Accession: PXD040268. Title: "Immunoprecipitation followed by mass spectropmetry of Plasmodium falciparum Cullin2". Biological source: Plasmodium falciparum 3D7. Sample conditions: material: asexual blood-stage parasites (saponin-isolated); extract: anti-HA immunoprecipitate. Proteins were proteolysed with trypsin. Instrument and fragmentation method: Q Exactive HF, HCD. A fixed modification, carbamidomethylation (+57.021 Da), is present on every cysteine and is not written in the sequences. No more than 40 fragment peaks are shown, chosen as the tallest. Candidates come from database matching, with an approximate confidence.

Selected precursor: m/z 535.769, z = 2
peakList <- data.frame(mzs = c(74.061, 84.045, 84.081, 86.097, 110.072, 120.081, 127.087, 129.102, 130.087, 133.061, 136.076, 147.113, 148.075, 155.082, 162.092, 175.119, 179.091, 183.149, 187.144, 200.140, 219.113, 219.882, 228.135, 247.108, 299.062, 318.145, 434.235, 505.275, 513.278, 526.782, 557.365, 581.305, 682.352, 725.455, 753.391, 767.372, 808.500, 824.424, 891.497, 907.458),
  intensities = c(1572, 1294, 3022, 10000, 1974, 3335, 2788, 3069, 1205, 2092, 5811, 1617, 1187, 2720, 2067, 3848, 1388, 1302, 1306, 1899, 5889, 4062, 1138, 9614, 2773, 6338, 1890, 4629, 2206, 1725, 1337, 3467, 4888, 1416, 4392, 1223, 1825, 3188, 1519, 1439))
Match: [+26.0157]-YGAATFTSAR
How sure: 0.70
Not ruled out: none
Measured neutral mass: 1069.523 Da
Annotation: {"74.061": "imm. T", "120.081": "imm. F", "136.076": "imm. Y", "162.092": "a1", "175.119": "y1", "219.113": "a2", "247.108": "b2", "318.145": "b3", "434.235": "y4", "581.305": "y5", "682.352": "y6", "753.391": "y7", "824.424": "y8"}